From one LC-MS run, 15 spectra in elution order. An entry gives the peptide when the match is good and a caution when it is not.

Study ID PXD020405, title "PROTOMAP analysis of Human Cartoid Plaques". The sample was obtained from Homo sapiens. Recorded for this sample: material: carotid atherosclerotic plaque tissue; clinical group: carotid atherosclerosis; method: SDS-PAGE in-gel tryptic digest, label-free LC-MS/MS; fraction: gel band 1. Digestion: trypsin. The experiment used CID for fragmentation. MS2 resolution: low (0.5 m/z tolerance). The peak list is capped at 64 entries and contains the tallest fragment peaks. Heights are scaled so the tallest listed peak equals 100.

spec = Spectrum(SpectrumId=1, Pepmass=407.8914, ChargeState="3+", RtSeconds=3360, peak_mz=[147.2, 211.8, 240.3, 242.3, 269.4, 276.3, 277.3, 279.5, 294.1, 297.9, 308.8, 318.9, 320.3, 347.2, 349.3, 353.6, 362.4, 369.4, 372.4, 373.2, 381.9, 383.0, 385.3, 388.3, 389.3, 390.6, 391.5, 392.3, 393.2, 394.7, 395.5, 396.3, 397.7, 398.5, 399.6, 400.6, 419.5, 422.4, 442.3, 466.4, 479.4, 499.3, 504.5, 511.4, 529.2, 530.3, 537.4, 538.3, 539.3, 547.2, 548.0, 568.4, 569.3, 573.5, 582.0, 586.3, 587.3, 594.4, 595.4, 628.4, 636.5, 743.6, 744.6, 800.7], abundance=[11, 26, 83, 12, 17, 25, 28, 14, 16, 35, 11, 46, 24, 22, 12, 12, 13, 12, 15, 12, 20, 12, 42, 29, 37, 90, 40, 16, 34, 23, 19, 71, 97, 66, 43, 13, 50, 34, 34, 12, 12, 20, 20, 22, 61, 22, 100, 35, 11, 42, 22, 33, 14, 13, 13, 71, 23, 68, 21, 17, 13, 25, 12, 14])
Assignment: RLD(+57.02)GSVDFKK
Reliability: possible, 40%
Runners-up: RLDGSVD(+57.02)FKK (unlikely, 25%)
Fragment matches for the first candidate: 147.2 y1, 242.3 a2 or y6 3+, 269.4 y4 2+, 294.1 b5 2+, 318.9 y5 2+, 362.4 y6 2+, 422.4 y3, 442.3 b3, 499.3 b4, 537.4 y4, 586.3 b5, 587.3 b5 isotope, 636.5 y5

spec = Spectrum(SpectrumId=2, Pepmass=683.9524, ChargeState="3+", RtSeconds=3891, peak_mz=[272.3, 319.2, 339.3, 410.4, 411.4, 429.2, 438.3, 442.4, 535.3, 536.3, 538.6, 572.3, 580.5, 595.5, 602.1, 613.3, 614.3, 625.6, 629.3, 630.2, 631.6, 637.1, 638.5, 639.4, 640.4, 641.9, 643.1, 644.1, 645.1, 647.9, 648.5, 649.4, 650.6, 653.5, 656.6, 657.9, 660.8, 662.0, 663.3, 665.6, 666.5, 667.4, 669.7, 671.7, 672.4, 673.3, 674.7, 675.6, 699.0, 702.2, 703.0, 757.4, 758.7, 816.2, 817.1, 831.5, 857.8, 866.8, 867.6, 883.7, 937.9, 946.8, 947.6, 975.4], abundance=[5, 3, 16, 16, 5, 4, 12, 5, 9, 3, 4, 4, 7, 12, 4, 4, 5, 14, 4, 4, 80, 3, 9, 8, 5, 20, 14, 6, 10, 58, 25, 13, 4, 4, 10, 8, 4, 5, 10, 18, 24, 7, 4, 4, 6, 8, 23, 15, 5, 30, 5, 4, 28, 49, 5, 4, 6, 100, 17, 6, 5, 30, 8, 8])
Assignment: TGC(+57.02)TDINEC(+57.02)EIGAHNC(+71.04)GK
Reliability: likely, 70%
Runners-up: n/a
Fragment matches: 319.2 b3, 535.3 b5, 536.3 b5 isotope, 580.5 y10 2+, 629.3 y5, 631.6 y16 3+, 638.5 b11-H2O 2+, 645.1 y11 2+, 648.5 b6, 649.4 b6 isotope, 702.2 y12 2+, 757.4 y7, 758.7 y13 2+, 816.2 y14 2+, 866.8 y15 2+, 946.8 y16 2+

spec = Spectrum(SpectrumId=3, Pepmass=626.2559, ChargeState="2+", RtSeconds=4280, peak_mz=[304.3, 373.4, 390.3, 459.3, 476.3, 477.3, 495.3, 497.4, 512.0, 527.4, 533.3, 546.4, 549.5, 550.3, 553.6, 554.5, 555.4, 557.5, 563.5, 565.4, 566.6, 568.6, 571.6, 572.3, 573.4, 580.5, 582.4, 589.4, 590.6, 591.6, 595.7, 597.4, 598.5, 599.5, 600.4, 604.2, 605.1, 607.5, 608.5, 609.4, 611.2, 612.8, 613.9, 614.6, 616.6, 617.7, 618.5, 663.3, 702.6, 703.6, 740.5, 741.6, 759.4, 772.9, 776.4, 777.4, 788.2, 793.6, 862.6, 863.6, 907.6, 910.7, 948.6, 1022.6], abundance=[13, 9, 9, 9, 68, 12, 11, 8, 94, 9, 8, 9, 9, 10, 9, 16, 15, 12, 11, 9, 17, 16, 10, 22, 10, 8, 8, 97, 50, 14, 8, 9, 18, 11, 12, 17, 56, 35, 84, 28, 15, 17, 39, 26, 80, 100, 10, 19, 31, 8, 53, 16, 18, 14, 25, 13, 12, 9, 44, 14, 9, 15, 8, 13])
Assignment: DNC(+57.02)C(+57.02)ILD(+57.02)ER
Reliability: probable, 90%
Runners-up: n/a
Fragment matches: 304.3 y2, 390.3 b3, 459.3 y3-NH3, 476.3 y3, 477.3 y3 isotope, 512.0 y7 2+, 533.3 b4-NH3, 550.3 b4, 589.4 y4, 590.6 y4 isotope, 617.7 precursor-H2O 2+, 663.3 b5, 702.6 y5, 703.6 y5 isotope, 759.4 b6-NH3, 776.4 b6, 777.4 b6 isotope, 862.6 y6, 863.6 y6 isotope, 948.6 b7, 1022.6 y7

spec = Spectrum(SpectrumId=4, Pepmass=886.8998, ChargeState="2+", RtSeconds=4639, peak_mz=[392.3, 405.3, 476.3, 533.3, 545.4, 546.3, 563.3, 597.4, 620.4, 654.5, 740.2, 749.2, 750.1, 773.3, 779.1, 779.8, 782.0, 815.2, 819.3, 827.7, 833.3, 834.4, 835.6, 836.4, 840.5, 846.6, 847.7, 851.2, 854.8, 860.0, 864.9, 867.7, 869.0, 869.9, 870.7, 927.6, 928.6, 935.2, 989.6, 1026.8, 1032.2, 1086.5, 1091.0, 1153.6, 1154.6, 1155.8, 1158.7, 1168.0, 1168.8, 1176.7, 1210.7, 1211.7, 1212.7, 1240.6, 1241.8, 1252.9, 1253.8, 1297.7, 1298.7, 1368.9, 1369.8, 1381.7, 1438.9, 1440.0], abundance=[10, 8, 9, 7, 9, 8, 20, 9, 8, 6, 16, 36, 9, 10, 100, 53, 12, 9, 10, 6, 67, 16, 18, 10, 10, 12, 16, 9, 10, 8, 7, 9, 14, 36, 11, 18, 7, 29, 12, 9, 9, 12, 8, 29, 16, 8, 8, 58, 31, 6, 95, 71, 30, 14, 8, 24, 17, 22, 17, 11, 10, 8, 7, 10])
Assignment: LYQASPADSGE(+57.02)YVC(+57.02)R
Reliability: likely, 70%
Runners-up: n/a
Fragment matches: 405.3 b3, 476.3 b4, 545.4 b5-H2O, 563.3 b5, 597.4 y4, 749.2 y13 2+, 840.5 y6, 846.6 b8, 927.6 y7, 928.6 y7 isotope, 1158.7 b11-H2O, 1176.7 b11, 1210.7 y10, 1211.7 y10 isotope, 1297.7 y11, 1298.7 y11 isotope, 1368.9 y12, 1369.8 y12 isotope, 1438.9 b13

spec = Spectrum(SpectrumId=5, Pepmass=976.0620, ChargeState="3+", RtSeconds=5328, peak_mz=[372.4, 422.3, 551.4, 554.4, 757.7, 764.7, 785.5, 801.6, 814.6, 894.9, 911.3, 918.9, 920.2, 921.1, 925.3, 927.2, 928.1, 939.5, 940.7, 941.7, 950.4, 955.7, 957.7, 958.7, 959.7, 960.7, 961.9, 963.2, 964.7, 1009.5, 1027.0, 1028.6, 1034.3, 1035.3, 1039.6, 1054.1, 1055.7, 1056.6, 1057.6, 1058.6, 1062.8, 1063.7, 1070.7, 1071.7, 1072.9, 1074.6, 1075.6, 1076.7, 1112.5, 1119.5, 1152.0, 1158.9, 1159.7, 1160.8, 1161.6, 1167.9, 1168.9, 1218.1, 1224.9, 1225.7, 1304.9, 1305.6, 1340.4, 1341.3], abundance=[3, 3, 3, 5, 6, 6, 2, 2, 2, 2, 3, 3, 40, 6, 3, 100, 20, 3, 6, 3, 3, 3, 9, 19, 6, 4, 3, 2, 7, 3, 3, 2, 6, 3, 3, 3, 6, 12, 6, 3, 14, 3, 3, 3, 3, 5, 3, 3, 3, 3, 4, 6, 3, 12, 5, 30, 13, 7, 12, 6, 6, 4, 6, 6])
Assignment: SC(+57.02)AC(+57.02)NPLGTIPGGNPC(+57.02)DSETGHC(+57.02)YC(+71.04)K
Reliability: unlikely, 35%
Runners-up: n/a
Fragment matches: 927.2 y16 2+, 939.5 y7, 1056.6 b10-H2O, 1057.6 b10-H2O isotope, 1062.8 y19 2+, 1074.6 b10, 1075.6 b10 isotope, 1167.9 y21 2+, 1224.9 y22 2+

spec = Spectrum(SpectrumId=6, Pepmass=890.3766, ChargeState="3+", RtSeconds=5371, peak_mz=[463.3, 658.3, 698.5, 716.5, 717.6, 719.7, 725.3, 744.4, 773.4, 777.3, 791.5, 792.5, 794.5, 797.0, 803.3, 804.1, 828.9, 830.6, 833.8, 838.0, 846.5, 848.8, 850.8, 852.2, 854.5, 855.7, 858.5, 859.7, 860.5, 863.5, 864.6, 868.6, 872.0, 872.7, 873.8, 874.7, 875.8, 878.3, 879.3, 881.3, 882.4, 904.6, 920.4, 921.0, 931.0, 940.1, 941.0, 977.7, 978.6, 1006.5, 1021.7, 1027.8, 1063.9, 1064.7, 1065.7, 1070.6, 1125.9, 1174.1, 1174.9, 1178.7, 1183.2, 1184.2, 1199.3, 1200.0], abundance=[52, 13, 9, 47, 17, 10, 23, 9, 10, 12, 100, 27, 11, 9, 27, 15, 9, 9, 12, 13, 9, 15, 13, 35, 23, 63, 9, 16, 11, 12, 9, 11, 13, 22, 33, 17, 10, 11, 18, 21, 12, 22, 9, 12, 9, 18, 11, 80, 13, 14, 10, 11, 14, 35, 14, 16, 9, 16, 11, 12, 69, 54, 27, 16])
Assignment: GTNPC(+57.02)SVNN(+0.98)GDC(+57.02)SQLC(+57.02)LPTSETTR
Reliability: possible, 45%
Runners-up: GTNPC(+57.02)SVNNGDC(+57.02)SQ(+0.98)LC(+57.02)LPTSETTR (unlikely, 25%)
Fragment matches for the first candidate: 698.5 b7-H2O, 716.5 b7, 717.6 b7 isotope, 777.3 y13 2+, 791.5 y7, 792.5 y7 isotope, 830.6 b8, 904.6 y8, 940.1 b17 2+, 977.7 y17 2+, 1064.7 y9, 1065.7 y9 isotope, 1070.6 y19 2+, 1199.3 y21 2+

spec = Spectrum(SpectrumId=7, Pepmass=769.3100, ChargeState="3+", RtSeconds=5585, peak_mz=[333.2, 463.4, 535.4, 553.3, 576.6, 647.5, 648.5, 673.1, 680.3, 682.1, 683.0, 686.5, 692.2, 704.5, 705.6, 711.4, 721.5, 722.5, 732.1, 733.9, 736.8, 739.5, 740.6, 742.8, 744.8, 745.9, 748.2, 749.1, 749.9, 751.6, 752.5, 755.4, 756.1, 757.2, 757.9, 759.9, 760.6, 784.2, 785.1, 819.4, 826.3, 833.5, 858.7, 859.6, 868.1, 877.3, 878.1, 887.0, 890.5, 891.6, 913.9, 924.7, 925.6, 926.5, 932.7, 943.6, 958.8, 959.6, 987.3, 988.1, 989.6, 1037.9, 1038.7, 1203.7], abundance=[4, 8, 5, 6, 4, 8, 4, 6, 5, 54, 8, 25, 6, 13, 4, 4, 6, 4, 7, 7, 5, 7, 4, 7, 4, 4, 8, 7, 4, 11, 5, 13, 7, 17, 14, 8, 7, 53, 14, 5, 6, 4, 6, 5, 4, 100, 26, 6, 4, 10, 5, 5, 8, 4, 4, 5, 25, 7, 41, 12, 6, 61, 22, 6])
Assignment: C(+57.02)ATGYWGFPN(+0.98)C(+57.02)RPC(+57.02)DC(+57.02)GAR
Reliability: probable, 90%
Runners-up: n/a
Fragment matches: 333.2 b3, 463.4 y4, 553.3 b5, 682.1 y11 2+, 686.5 y17-H2O 3+, 756.1 y12 2+, 784.2 y13 2+, 877.3 y14 2+, 925.6 b8-H2O, 926.5 b8-H2O isotope, 958.8 y15 2+, 987.3 y16 2+, 1037.9 y17 2+

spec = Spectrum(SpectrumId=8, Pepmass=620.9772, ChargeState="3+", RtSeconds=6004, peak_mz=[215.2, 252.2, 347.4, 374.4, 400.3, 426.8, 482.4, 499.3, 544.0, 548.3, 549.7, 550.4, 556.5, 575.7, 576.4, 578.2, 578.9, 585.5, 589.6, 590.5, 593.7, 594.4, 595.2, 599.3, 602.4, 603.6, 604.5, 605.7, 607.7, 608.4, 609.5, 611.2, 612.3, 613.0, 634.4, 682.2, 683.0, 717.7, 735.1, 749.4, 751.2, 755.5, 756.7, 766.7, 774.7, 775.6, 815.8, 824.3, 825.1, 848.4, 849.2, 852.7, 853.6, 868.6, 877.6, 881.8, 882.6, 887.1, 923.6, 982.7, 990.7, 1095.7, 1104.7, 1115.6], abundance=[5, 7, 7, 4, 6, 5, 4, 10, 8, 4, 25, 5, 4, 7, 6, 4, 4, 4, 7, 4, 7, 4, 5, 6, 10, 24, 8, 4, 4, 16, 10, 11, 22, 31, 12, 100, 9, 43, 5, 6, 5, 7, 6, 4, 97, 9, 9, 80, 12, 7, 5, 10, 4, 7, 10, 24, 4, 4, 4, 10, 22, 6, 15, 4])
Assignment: VDVNAPDVQAPDWH(+57.02)LK
Reliability: possible, 45%
Runners-up: VDVNAPDVQAPD(+57.02)WHLK (unlikely, 30%)
Fragment matches for the first candidate: 215.2 b2, 499.3 b5, 549.7 y14 3+, 575.7 y9 2+, 578.2 b6-H2O, 602.4 b12-H2O 2+, 611.2 b12 2+, 682.2 y11 2+, 717.7 y12 2+, 755.5 y5, 774.7 y13 2+, 824.3 y14 2+, 852.7 y6, 853.6 y6 isotope, 881.8 y15 2+, 923.6 y7

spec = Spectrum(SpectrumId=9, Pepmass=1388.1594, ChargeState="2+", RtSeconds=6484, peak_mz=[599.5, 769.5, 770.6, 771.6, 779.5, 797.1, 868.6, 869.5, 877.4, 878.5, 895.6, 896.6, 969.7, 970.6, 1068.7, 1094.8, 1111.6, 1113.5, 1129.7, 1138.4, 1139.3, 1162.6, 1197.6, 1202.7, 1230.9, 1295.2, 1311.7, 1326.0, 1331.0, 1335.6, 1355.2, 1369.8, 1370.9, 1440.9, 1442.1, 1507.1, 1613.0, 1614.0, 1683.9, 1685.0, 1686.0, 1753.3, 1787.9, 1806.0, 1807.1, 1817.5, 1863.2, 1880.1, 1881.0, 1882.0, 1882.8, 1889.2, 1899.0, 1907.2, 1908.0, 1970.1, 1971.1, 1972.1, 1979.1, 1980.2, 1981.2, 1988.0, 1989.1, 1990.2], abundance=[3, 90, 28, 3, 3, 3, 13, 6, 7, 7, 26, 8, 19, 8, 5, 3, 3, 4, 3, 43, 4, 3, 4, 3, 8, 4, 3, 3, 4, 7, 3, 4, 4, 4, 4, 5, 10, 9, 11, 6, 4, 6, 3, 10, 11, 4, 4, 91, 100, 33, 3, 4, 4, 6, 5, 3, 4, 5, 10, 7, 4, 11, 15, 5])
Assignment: DAQGQPQAVPVAGDENEVTVPGLDPDR selected as M+1
Reliability: possible, 40%
Runners-up: DAQGQPQAVPVAGDEN(+0.98)EVTVPGLDPDR (unlikely, 10%); DAQGQPQ(+0.98)AVPVAGDENEVTVPGLDPDR (unlikely, 5%)
Fragment matches for the first candidate: 769.5 y7, 770.6 y7 isotope, 779.5 b8-NH3, 868.6 y8, 869.5 y8 isotope, 877.4 b9-H2O, 878.5 b9-NH3, 895.6 b9, 896.6 b9 isotope, 969.7 y9, 970.6 y9 isotope, 1068.7 y10, 1138.4 y22 2+, 1162.6 b12, 1197.6 y11, 1202.7 b13-NH3, 1230.9 y24 2+, 1311.7 y12, 1440.9 y13, 1613.0 y15, 1614.0 y15 isotope, 1683.9 y16, 1685.0 y16 isotope, 1787.9 b18-H2O, 1806.0 b18, 1807.1 b18 isotope, 1880.1 y18, 1881.0 y18 isotope, 1907.2 b19, 1908.0 b19 isotope, 1979.1 y19, 1980.2 y19 isotope, 1988.0 b20-H2O, 1989.1 b20-NH3, 1990.2 b20-NH3 isotope

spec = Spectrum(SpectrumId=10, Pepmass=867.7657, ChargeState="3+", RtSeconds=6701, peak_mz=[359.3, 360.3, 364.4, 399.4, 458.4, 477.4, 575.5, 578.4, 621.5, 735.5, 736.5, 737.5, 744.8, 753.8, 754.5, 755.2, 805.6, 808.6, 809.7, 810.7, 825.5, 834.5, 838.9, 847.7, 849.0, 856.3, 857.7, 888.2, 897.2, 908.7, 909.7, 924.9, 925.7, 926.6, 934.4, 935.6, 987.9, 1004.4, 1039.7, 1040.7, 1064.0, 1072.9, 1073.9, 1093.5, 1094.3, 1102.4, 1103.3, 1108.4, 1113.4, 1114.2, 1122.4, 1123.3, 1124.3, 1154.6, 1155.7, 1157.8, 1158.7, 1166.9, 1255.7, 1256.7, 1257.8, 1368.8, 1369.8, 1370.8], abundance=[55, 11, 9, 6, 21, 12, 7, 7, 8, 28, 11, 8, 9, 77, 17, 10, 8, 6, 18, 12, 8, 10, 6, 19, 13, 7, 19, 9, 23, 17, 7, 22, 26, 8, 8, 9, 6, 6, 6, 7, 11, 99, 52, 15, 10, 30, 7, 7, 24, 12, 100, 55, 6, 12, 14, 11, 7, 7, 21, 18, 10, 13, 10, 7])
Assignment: GLVEPVDVVDNAD(+57.02)GTQTVNYVPSR
Reliability: unlikely, 35%
Runners-up: GLVEPVDVVD(+57.02)NADGTQTVNYVPSR (unlikely, 35%)
Fragment matches for the first candidate: 359.3 y3, 360.3 y3 isotope, 399.4 b4, 458.4 y4, 621.5 y5, 735.5 y6, 736.5 y6 isotope, 809.7 b8, 834.5 y7, 847.7 y15 2+, 888.2 y16-H2O 2+, 897.2 y16 2+, 908.7 b9, 909.7 b9 isotope, 935.6 y8, 1072.9 b20 2+, 1102.4 y20 2+, 1122.4 b21 2+, 1157.8 y21-H2O 2+, 1166.9 y21 2+

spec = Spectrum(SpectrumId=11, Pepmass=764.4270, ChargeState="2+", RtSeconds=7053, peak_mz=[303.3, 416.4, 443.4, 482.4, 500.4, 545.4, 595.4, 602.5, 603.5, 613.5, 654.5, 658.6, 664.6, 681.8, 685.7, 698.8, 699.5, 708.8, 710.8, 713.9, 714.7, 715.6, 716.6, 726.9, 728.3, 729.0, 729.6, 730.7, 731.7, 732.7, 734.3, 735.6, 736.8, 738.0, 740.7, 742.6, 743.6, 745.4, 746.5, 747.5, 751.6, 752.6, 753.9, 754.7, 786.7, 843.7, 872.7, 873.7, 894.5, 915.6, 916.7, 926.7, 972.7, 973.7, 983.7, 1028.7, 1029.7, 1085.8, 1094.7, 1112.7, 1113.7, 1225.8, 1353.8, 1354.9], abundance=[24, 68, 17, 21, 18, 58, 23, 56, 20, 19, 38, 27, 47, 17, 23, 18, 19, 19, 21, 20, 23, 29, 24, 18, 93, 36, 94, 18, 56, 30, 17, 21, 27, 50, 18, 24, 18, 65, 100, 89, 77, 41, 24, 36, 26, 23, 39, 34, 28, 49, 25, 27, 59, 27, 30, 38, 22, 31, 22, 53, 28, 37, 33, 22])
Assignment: LSLE(+57.02)IEQLELQR
Reliability: likely, 70%
Runners-up: n/a
Fragment matches: 303.3 y2, 416.4 y3, 482.4 b4-H2O, 500.4 b4, 545.4 y4, 595.4 b5-H2O, 613.5 b5, 658.6 y5, 664.6 y10 2+, 742.6 b6, 786.7 y6, 915.6 y7, 916.7 y7 isotope, 983.7 b8, 1028.7 y8, 1029.7 y8 isotope, 1094.7 b9-H2O, 1112.7 b9, 1113.7 b9 isotope, 1225.8 b10, 1353.8 b11, 1354.9 b11 isotope

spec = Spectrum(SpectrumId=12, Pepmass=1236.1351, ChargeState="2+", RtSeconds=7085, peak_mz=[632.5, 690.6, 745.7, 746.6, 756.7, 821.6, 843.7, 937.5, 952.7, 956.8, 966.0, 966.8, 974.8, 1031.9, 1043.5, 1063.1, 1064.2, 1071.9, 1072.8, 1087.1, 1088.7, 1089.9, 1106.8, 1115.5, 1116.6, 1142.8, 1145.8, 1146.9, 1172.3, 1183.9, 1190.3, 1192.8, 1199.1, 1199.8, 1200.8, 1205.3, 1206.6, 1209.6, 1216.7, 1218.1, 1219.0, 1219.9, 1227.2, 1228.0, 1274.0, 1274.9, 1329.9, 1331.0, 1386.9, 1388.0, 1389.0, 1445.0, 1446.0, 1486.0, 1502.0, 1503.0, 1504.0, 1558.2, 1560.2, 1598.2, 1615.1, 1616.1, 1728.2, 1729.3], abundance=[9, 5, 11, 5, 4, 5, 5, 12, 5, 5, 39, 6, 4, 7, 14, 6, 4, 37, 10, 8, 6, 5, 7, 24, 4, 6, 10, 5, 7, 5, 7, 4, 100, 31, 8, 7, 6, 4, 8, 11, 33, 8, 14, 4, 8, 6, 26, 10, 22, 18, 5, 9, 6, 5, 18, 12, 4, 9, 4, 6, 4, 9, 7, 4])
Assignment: EISPDTTLLD(+57.02)LQNNDISELRK
Reliability: likely, 70%
Runners-up: n/a
Fragment matches: 632.5 y5, 745.7 y6, 746.6 y6 isotope, 843.7 y7-NH3, 952.7 b9-H2O, 966.0 y16 2+, 974.8 y8, 1071.9 y18 2+, 1088.7 y9, 1089.9 y9 isotope, 1115.5 y19 2+, 1142.8 b10, 1199.8 y10-NH3, 1200.8 y10-NH3 isotope, 1216.7 y10, 1227.2 precursor-H2O 2+, 1329.9 y11, 1331.0 y11 isotope, 1502.0 y12, 1503.0 y12 isotope, 1615.1 y13, 1728.2 y14, 1729.3 y14 isotope

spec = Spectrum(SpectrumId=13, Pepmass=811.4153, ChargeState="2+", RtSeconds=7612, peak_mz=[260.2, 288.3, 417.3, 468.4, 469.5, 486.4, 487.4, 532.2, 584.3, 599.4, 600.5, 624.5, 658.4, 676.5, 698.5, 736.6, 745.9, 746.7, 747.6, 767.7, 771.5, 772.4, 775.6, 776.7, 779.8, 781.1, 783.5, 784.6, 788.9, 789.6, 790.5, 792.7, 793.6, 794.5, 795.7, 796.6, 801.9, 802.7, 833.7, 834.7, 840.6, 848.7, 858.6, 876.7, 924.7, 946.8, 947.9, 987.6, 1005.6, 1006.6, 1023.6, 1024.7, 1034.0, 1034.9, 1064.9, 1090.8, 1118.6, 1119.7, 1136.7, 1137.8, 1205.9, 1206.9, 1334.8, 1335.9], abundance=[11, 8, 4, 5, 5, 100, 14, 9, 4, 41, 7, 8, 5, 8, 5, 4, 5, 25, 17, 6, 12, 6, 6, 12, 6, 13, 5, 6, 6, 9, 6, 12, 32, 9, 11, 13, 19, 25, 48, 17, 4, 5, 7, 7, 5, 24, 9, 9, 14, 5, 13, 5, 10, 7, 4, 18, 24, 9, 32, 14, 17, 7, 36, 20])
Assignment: (+27.99)-M(+15.99)IENGSLSFLPTLR
Reliability: likely, 75%
Runners-up: n/a
Fragment matches: 288.3 y2, 486.4 y4, 487.4 y4 isotope, 599.4 y5, 600.5 y5 isotope, 658.4 b6-H2O, 676.5 b6, 746.7 y6, 771.5 b7-H2O, 772.4 b7-H2O isotope, 789.6 b7, 790.5 b7 isotope, 802.7 precursor-H2O 2+, 833.7 y7, 834.7 y7 isotope, 858.6 b8-H2O, 876.7 b8, 946.8 y8, 947.9 y8 isotope, 1005.6 b9-H2O, 1023.6 b9, 1024.7 b9 isotope, 1090.8 y10, 1118.6 b10-H2O, 1136.7 b10, 1137.8 b10 isotope, 1334.8 b12, 1335.9 b12 isotope

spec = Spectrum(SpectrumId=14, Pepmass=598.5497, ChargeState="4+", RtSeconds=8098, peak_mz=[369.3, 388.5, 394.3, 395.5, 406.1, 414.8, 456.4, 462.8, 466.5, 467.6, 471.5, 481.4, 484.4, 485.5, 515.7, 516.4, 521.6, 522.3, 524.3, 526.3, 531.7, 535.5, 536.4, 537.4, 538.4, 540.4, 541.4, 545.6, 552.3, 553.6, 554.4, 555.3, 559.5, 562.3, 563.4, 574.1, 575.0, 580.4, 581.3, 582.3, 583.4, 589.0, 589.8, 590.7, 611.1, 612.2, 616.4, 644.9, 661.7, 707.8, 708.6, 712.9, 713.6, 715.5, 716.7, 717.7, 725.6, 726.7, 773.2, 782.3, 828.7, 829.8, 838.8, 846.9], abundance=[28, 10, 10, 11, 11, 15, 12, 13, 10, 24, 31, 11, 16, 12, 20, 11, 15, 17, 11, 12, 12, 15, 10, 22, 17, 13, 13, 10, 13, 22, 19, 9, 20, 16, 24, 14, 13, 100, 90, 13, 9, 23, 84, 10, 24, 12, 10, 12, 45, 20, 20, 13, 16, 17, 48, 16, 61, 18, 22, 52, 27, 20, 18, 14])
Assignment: DKDQEVLLQ(+0.98)TFLDDASPGDKR
Reliability: likely, 80%
Runners-up: n/a
Fragment matches: 471.5 b8 2+, 537.4 y10 2+, 611.1 y11 2+, 616.4 b5, 661.7 y12 2+, 716.7 b12 2+ or y19 3+, 725.6 y13 2+, 782.3 y14 2+

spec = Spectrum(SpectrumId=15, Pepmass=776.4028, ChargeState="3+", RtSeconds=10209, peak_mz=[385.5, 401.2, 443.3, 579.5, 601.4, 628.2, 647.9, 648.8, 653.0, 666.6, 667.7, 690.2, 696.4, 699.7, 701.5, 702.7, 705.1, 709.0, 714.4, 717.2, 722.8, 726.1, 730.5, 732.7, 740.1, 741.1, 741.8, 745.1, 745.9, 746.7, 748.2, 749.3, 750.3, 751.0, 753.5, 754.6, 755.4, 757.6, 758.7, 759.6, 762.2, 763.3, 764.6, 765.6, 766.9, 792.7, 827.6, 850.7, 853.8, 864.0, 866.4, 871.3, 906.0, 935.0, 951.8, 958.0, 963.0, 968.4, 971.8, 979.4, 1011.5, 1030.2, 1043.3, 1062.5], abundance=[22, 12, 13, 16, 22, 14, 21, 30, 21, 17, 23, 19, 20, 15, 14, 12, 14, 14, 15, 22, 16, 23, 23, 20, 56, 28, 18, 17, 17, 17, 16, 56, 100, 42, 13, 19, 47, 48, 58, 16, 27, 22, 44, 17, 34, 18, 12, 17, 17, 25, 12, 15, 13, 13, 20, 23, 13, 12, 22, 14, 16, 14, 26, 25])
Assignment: none found